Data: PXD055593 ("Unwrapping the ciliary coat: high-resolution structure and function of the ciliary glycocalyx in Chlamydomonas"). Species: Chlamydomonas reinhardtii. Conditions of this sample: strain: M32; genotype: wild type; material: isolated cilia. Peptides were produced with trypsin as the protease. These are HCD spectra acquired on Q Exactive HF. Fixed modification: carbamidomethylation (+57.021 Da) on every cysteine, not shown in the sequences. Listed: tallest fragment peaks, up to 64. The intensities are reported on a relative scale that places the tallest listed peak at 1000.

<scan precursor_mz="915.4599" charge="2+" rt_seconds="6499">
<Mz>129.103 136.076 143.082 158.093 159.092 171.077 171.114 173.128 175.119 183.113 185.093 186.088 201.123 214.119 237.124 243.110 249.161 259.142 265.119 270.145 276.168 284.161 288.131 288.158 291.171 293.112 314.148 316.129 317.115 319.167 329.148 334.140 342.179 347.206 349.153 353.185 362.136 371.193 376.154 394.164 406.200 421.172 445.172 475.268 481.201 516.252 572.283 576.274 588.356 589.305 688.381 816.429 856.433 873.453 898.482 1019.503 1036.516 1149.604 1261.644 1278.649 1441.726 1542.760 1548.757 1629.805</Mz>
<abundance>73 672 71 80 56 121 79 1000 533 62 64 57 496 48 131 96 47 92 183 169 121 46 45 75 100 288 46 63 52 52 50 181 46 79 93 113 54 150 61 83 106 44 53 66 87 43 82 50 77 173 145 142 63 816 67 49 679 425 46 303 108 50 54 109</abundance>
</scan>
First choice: SISTYELYGQVNQATR
How sure: very strong, 99%
Theoretical neutral mass: 1828.8955 Da
Mass error: +5.3 ppm
Bonds covered: 14 of 15
Residues the ladder does not order: S1-I2
Peak annotations: Y immonium = 136.076, y1-NH3 = 158.093, a2 = 173.128, y1 = 175.119, b2-H2O = 183.113, int GQ = 186.088, b2 = 201.123, int VN = 214.119, int TY-CO = 237.124, int NQ = 243.110, y2-NH3 = 259.142, int TY = 265.119, b3-H2O = 270.145, y2 = 276.168, b3 = 288.158, int YE = 293.112, int NQA = 314.148, int QVN = 342.179, y3 = 347.206, int YGQ = 349.153, b4-H2O = 371.193, int TYE-H2O = 376.154, int TYE = 394.164, int YEL = 406.200, y4 = 475.268, y5-NH3 = 572.283, y5 = 589.305, y6 = 688.381, y7 = 816.429, y8-NH3 = 856.433, y8 = 873.453, y9-NH3 = 1019.503, y9 = 1036.516, y10 = 1149.604, y11 = 1278.649, y12 = 1441.726, y13 = 1542.760, y14 = 1629.805